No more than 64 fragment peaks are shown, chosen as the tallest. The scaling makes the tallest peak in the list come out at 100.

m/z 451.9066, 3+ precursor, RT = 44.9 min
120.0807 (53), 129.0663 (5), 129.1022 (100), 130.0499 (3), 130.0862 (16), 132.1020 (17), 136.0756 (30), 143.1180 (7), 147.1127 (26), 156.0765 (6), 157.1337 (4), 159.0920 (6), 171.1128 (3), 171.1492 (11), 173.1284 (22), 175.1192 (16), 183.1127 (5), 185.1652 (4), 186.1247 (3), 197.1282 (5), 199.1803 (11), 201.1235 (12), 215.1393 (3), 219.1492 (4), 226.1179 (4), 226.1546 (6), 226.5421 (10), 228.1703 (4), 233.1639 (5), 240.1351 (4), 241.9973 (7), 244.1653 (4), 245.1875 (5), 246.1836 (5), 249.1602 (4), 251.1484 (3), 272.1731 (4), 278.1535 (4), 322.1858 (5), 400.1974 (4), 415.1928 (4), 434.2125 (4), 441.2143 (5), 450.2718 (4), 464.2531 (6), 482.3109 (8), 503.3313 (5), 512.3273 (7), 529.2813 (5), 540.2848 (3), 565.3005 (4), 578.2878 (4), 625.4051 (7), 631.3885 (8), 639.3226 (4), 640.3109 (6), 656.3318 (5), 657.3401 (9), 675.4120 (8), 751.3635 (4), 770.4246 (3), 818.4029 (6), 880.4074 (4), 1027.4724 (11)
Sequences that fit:
#1 VVKFEGEDGFVK, probability 0.99
Molecular formula: C63H96N14O19
Mass error: +0.3 ppm
Bonds covered: 9 of 11
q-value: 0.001
From protein: NAD(FAD)-dependent dehydrogenase (Ferpe_0639, H9UB75)
Residues: 213-224
Taxon: Fervidobacterium pennivorans
Ion assignments:
147.1127: y(1) +K
246.1836: y(2) +V
197.1282: y(3)^2 +F
450.2718: y(4) +G
565.3005: y(5) +D
751.3635: y(7) +GE
880.4074: y(8) +E
1027.4724: y(9) +F
578.2878: y(10)^2 +K
129.1022: y(1)-H2O
130.0862: y(1)-NH3
228.1703: y(2)-H2O
171.1492: a(2)
120.0807: imm. F

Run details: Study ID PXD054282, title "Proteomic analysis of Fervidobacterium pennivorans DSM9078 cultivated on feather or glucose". The sample originates from Fervidobacterium pennivorans DSM 9078. Experimental condition: strain: DSM 9078; genome: CP003260. Proteolysis: trypsin. Instrument = Orbitrap Exploris 480.